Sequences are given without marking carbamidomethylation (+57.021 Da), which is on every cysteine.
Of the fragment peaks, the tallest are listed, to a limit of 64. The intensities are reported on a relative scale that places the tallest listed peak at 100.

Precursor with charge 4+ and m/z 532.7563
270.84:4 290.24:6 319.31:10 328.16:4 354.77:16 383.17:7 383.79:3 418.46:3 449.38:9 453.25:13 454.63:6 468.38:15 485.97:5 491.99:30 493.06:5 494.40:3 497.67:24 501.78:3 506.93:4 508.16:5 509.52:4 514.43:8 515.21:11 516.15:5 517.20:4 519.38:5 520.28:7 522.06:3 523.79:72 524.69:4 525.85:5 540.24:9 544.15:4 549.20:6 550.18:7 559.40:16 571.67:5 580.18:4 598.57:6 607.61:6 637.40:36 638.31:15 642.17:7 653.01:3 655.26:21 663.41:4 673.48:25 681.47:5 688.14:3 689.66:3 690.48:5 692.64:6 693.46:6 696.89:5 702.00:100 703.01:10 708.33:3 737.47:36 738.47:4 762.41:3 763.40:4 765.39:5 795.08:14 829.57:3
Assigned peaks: 290.24 is y2 +DR | 453.25 is y3 +Y | 540.24 is y4 +S | 655.26 is y5 +D | 673.48 is b13 2+ | 449.38 is b13 3+ | 702.00 is b14 2+ +G | 468.38 is b14 3+ | 737.47 is b15 2+ +A | 491.99 is b15 3+ | 795.08 is b16 2+ +D | 559.40 is b17 3+ +S
Likeliest peptide: DAEGHIIRPVADAGADSYDR (prob. 99%)
Modifications: none
Calculated mass: 2126.9981 Da
Error: -0.9 ppm
Explained intensity: 43%
Cleavages seen: 6 of 19
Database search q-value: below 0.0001
Observed mass: 2126.996 Da

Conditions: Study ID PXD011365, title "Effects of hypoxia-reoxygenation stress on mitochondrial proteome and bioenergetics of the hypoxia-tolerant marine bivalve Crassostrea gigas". The material is from Magallana gigas. Conditions of this sample: material: gill mitochondria; extract: phosphoprotein-enriched mitochondrial proteins. Digestion enzyme: trypsin. Fragment m/z values are accurate only to about 0.5.